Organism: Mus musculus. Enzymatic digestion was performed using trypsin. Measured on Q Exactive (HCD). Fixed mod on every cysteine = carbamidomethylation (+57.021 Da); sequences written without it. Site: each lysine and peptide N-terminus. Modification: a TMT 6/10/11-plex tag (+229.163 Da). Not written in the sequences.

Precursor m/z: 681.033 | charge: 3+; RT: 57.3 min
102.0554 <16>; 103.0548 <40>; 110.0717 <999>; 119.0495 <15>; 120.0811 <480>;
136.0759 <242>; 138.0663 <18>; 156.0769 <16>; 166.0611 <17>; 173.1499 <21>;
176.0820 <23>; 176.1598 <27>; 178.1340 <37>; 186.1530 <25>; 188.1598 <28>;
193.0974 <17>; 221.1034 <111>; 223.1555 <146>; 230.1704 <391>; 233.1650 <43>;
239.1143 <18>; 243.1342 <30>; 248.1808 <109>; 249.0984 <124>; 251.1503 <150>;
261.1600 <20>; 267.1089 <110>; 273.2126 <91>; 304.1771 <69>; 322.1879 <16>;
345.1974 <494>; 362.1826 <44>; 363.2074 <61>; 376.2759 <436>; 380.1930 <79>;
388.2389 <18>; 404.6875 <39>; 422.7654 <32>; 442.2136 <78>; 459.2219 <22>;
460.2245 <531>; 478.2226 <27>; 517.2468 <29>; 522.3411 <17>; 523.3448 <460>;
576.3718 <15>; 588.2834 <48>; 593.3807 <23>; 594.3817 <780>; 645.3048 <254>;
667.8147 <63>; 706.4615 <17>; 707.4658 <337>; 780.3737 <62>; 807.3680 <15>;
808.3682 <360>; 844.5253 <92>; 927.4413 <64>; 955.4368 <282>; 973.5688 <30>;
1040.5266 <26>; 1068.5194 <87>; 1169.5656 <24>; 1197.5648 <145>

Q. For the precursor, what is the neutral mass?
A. (m/z − 1.00728) × 3 = 2040.077 Da.

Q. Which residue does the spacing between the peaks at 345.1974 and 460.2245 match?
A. The gap equals 115.0271 and corresponds to asparagine (N) with deamidation, which has a residue mass of 115.0269.

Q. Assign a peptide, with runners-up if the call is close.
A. N[Deamidated]N[Deamidated]GAGYFLEHLAFK (very strong)

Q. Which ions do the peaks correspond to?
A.
102.0554 immonium E
110.0717 immonium H
120.0811 immonium F
136.0759 immonium Y
223.1555 int. HL-CO
230.1704 intact tag
233.1650 int. FL-CO
239.1143 int. EH-CO
243.1342 int. LE
249.0984 int. EH-H2O
251.1503 int. HL
261.1600 int. FL
267.1089 int. EH
322.1879 int. HLA
345.1974 b1
362.1826 int. LEH-H2O
376.2759 y1
380.1930 int. LEH
422.7654 y5²⁺
442.2136 b2-H2O
460.2245 b2
517.2468 b3
523.3448 y2
576.3718 y3-H2O
588.2834 b4
594.3817 y3
645.3048 b5
667.8147 b10²⁺
707.4658 y4
780.3737 a6
808.3682 b6
844.5253 y5
927.4413 a7
955.4368 b7
973.5688 y6
1040.5266 a8
1068.5194 b8
1169.5656 a9
1197.5648 b9

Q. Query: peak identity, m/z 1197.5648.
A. For m/z 1197.5648, the assignment is b9: the first 9 residues (NNGAGYFLE), charge 1+.

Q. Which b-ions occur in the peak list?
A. b1, b2, b3, b4, b5, b6, b7, b8, b9 and b10.